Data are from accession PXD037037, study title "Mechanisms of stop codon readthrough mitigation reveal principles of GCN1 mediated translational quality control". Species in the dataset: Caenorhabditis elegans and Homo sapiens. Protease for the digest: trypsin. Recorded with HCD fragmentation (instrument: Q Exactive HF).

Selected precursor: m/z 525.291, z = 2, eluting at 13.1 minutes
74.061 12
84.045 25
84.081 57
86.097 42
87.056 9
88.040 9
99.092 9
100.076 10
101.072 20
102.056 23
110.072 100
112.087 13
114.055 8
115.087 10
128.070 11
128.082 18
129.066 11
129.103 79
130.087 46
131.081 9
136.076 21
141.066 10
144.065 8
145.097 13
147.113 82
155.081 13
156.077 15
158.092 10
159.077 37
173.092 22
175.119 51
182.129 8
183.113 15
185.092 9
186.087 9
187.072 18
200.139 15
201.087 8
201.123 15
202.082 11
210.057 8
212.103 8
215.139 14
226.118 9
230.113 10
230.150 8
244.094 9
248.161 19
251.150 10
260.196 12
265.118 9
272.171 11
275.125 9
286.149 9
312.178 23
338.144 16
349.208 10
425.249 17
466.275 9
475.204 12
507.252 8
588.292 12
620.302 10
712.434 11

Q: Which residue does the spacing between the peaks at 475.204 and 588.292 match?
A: The interval measures 113.088 and matches leucine or isoleucine (L/I), residue mass 113.084.

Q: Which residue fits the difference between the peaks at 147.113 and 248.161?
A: Peak-to-peak difference 101.048; matches threonine (T), residue mass 101.048.

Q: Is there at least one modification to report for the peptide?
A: No, none to report.

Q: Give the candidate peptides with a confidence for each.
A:
1. AEHHLLTTK: 0.99

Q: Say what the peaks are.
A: 74.061 imm. T, 84.045 imm. E-H2O, 84.081 imm. K-NH3, 86.097 imm. L/I, 102.056 imm. E, 110.072 imm. H, 129.103 y1-H2O, 130.087 y1-NH3, 147.113 y1, 173.092 a2, 201.087 b2, 230.150 y2-H2O, 248.161 y2, 338.144 b3, 349.208 y3, 425.249 y7++, 475.204 b4, 588.292 b5, 712.434 y6

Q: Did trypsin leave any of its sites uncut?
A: There are none.